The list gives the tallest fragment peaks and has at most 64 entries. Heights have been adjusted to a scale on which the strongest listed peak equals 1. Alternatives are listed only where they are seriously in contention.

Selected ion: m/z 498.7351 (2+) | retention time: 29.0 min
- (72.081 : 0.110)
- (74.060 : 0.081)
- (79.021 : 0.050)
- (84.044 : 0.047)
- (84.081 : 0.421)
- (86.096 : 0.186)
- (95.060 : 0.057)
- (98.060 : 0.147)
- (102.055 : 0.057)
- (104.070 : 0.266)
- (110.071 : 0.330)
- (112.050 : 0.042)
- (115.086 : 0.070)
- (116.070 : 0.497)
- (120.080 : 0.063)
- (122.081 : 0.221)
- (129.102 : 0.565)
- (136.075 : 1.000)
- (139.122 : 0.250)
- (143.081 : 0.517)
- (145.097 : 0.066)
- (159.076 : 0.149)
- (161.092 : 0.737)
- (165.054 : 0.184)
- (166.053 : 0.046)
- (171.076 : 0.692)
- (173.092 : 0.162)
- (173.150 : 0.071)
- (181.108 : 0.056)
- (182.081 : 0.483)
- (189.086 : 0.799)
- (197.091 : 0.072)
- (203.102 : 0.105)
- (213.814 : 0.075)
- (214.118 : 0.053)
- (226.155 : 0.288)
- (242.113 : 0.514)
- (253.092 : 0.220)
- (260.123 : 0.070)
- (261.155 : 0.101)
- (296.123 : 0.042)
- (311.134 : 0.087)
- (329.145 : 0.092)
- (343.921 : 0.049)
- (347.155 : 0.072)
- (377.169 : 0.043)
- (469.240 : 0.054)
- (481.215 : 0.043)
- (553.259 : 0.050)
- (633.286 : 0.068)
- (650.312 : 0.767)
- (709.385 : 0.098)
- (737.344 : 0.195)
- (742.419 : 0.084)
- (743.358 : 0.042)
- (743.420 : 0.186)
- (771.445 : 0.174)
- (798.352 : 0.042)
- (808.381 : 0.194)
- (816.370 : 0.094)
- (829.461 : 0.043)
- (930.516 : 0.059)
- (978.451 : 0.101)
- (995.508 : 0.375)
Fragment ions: 182.081 is y1, 296.123 is y2, 553.259 is y4, 650.312 is y5, 737.344 is y6, 808.381 is y7, 189.086 is b2, 260.123 is b3, 347.155 is b4, 633.286 is y5-NH3, 171.076 is b2-H2O, 242.113 is b3-H2O, 329.145 is b4-H2O, 798.352 is b8-NH3, 161.092 is a2, 145.097 is int. TA-CO, 159.076 is int. AS, 173.092 is int. TA, 226.155 is int. PK, 469.240 is int. PKEN, 74.060 is imm(T), 84.044 is imm(E-H2O), 84.081 is imm(K-NH3), 102.055 is imm(E), 136.075 is imm(Y)
Top candidate: STASPKENY
Match probability: 99%
Runners-up: none
Chemical formula: C42H65N11O17 | Mass error: -0.3 ppm | Intensity explained: 55% | Cleavages seen: 6 of 8 | Protein: S phase cyclin A-associated protein in the endoplasmic reticulum (SCAPER, Q9BY12) | Protein positions: 1200-1208 | Species: Homo sapiens | Neutral mass: 995.456 Da | Residues the ladder does not order: S1-T2, K6-E7

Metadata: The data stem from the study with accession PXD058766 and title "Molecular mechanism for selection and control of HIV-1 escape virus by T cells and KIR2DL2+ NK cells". The study covers Homo sapiens and Human immunodeficiency virus 1. The sample: strain: CD4.221-C*12:02; material: B lymphoblastoid cells; treatment: HIV-1 NL4-3 infection; genotype: virus wild type; time: 3 days post infection; extract: HLA class I peptides (W6/32 immunoprecipitation); fraction: even fraction pool. Digestion: none; peptides measured without protease treatment. Instrument used: Q Exactive HF.